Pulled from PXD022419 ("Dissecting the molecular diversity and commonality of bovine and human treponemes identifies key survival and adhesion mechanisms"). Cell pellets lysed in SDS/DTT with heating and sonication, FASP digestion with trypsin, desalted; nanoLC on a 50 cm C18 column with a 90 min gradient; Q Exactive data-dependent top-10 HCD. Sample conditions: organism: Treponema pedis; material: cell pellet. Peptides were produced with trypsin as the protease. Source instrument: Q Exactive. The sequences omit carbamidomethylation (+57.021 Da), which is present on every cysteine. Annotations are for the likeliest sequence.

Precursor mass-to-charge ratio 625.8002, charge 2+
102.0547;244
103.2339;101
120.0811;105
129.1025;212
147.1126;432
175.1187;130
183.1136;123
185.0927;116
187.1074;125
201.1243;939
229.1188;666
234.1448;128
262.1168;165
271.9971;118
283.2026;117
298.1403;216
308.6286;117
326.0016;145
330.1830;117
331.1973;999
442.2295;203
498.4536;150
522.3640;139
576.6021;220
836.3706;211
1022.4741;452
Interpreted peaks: {"331.1973": "y3", "201.1243": "a2", "229.1188": "b2", "1022.4741": "y9", "147.1126": "y1", "102.0547": "immonium E", "298.1403": "b3-18", "129.1025": "y1-18", "836.3706": "y7", "442.2295": "y4-18", "262.1168": "internal-NF", "234.1448": "y2", "187.1074": "internal-SV", "185.0927": "internal-PS", "120.0811": "immonium F"}
Possible sequences:
  VESVNFDEPSK, almost certain, 99%
PTMs: none
Elemental formula: C54H83N13O21
Calculated mass: 1249.5826 Da
Error: +2.6 ppm
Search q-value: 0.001
Source protein: Transcription termination factor Rho (rho, S6A8L5)
Neutral mass: 1249.586 Da
Stretches of unproven order: V1-E2, S3-V4, N5-E8